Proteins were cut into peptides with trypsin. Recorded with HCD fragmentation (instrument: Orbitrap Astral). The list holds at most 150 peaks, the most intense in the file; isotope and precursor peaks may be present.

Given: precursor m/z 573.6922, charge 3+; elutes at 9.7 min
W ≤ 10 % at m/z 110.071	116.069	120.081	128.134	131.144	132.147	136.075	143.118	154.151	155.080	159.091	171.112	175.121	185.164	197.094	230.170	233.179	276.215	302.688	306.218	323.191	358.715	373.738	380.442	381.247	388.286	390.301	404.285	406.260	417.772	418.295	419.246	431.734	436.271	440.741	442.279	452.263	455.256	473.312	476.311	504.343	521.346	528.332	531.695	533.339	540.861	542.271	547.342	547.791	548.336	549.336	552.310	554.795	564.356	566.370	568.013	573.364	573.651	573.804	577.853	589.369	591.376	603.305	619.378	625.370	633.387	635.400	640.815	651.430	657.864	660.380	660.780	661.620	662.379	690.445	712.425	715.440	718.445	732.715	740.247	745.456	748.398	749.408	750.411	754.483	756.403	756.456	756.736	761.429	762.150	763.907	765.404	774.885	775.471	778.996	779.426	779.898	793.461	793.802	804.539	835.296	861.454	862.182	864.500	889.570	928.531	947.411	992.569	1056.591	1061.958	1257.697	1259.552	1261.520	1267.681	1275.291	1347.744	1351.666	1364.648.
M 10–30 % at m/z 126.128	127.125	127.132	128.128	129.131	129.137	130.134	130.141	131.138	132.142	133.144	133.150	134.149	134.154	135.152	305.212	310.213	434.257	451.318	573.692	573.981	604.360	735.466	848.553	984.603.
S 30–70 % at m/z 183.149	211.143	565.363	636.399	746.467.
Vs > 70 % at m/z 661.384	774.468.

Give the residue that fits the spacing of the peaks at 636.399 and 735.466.
A residue mass of 99.068, that of valine (V), matches the observed gap of 99.067.

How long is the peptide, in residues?
11 amino acid residues.

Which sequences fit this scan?
(tmtpro)-ELGGIPIVANK(tmtpro), high, 99%

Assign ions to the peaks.
126.128	tag reporter
127.125	tag reporter
127.132	tag reporter
128.128	tag reporter
128.134	tag reporter
129.131	tag reporter
129.137	tag reporter
130.134	tag reporter
130.141	tag reporter
131.138	tag reporter
131.144	tag reporter
132.142	tag reporter
132.147	tag reporter
133.144	tag reporter
133.150	tag reporter
134.149	tag reporter
134.154	tag reporter
135.152	tag reporter
143.118	internal LG-CO
171.112	internal LG
183.149	internal IP-CO
211.143	internal IP
305.212	intact tag
306.218	intact tag iso1
310.213	internal PIV
381.247	internal GIPI
406.260	a1
434.257	b1
451.318	y1
547.342	b2
548.336	y2-NH3
565.363	y2
566.370	y2 iso1
568.013	precursor-NH3³⁺
573.692	precursor³⁺
604.360	b3
619.378	y3-NH3
633.387	a4
636.399	y3
661.384	b4
718.445	y4-NH3
735.466	y4
756.456	b5-H2O
774.468	b5
775.471	b5 iso1
848.553	y5
984.603	b7

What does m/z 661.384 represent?
m/z: 661.384 | Ion: b4 | Description: the first 4 residues (ELGG), charge 1+

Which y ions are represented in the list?
y1, y2, y3, y4 and y5.

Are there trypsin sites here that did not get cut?
The peptide contains none.

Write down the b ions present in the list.
b1, b2, b3, b4, b5 and b7.